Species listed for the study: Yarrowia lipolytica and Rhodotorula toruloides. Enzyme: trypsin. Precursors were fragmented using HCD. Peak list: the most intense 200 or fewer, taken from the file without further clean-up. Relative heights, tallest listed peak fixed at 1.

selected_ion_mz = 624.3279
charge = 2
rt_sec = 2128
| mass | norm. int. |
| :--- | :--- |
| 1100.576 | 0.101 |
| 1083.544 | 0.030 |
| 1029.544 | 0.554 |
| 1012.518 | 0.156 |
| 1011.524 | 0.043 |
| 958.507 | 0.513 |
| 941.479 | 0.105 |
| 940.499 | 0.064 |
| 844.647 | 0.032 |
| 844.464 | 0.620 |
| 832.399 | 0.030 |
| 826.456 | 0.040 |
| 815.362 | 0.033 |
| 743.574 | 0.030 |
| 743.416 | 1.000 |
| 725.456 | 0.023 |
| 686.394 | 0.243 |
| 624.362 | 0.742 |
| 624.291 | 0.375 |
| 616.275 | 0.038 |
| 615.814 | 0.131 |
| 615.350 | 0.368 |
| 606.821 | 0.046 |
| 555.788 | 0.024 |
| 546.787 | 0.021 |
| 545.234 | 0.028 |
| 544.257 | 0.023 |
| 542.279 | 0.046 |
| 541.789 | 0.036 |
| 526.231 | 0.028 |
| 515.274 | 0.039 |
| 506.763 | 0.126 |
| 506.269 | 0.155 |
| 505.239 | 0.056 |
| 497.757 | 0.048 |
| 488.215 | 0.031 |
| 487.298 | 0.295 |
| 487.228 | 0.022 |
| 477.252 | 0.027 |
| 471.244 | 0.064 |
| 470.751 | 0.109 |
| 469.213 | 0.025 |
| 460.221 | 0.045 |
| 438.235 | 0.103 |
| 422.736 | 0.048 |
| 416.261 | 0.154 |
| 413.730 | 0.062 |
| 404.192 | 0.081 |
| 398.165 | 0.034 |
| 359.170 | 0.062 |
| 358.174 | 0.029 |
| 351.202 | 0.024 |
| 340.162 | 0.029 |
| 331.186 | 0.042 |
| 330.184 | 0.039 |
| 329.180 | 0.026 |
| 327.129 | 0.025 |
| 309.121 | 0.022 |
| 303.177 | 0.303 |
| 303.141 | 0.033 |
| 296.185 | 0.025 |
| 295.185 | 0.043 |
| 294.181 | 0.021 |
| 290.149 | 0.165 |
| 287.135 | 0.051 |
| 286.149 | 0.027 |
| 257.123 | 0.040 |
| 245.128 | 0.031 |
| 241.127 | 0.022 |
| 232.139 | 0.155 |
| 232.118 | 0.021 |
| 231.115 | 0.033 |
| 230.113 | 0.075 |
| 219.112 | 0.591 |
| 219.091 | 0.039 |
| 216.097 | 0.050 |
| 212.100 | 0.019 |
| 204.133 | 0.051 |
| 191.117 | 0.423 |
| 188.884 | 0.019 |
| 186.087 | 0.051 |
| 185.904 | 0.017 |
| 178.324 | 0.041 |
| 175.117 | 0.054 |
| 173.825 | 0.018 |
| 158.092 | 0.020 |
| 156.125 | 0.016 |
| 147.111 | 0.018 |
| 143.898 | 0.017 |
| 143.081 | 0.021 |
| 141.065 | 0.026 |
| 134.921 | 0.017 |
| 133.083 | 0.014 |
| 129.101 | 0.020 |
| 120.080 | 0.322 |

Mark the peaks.
175.117 [y1+ +R], 232.139 [y2+ +G], 303.177 [y3+ +A], 416.261 [y4+ +I], 487.298 [y5+ +A], 615.350 [y6+ +Q], 686.394 [y7+ +A], 743.416 [y8+ +G], 844.464 [y9+ +T], 422.736 [y9++], 958.507 [y10+ +N], 1029.544 [y11+ +A], 515.274 [y11++], 1100.576 [y12+ +A], 219.112 [b2+ +FA], 290.149 [b3+ +A], 404.192 [b4+ +N], 505.239 [b5+ +T], 832.399 [b9+], 158.092 [y1-NH3+], 286.149 [y3-NH3+], 826.456 [y9-H2O+], 413.730 [y9-H2O++], 940.499 [y10-H2O+], 941.479 [y10-NH3+], 470.751 [y10-H2O++], 471.244 [y10-NH3++], 1011.524 [y11-H2O+], 1012.518 [y11-NH3+], 506.269 [y11-H2O++], 506.763 [y11-NH3++], 1083.544 [y12-NH3+], 541.789 [y12-H2O++], 542.279 [y12-NH3++], 487.228 [b5-H2O+], 488.215 [b5-NH3+], 544.257 [b6-H2O+], 545.234 [b6-NH3+], 616.275 [b7-NH3+], 815.362 [b9-NH3+], 191.117 [a2+], 615.814 [precursor-NH3++], 143.081 [int. AA], 186.087 [int. AN], 216.097 [int. NT], 230.113 [int. TGA], 257.123 [int. AAN], 287.135 [int. ANT], 358.174 [int. AANT], 120.080 [immonium F]

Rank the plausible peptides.
FAANTGAQAIAGR (very strong)

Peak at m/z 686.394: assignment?
m/z 686.394 is due to y7+, that is, the last 7 residues (AQAIAGR), charge 1+.

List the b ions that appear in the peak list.
b2, b3, b4, b5 and b9.

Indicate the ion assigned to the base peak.
The ion observed at m/z 743.416 is y8+. It represents the last 8 residues (GAQAIAGR), charge 1+.

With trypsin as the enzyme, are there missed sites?
Count: 0.